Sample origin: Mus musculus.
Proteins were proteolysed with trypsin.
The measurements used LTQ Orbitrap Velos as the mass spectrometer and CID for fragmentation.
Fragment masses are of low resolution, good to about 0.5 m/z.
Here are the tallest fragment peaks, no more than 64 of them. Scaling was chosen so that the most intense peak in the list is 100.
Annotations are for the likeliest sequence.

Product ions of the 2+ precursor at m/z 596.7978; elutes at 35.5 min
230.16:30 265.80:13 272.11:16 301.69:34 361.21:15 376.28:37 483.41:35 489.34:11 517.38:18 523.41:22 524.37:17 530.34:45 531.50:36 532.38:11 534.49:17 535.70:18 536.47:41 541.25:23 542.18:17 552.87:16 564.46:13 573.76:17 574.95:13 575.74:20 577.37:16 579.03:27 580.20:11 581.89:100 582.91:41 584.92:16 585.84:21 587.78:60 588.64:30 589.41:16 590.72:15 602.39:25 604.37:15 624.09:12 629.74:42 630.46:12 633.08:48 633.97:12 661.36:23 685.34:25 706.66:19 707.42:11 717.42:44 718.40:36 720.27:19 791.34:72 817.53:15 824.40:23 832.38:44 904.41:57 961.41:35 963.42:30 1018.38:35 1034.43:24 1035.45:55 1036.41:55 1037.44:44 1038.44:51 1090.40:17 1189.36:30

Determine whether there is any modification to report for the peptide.
Yes: a TMT 6/10/11-plex tag on the N-terminus and N-ethylmaleimide on C2.

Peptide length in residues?
The peptide has 8 residues.

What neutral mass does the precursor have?
Using (m/z − 1.00728) × 2, the mass is 1191.581 Da.

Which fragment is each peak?
272.11	y3-NH3
361.21	b1
587.78	prec-H2O 2+
604.37	y6
720.27	b3
791.34	b4
832.38	y7
904.41	b5
961.41	b6
1018.38	b7

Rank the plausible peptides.
#1 (tmt)-MC(nem)MALGGR | near certain

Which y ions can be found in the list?
y6 and y7.

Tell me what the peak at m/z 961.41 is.
m/z 961.41 is b6: the first 6 residues (MCMALG), charge 1+.

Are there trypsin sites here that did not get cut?
No missed sites.

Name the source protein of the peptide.
Mitochondrial inner membrane m-AAA protease component paraplegin (Spg7, Q3ULF4), residues 626 to 633.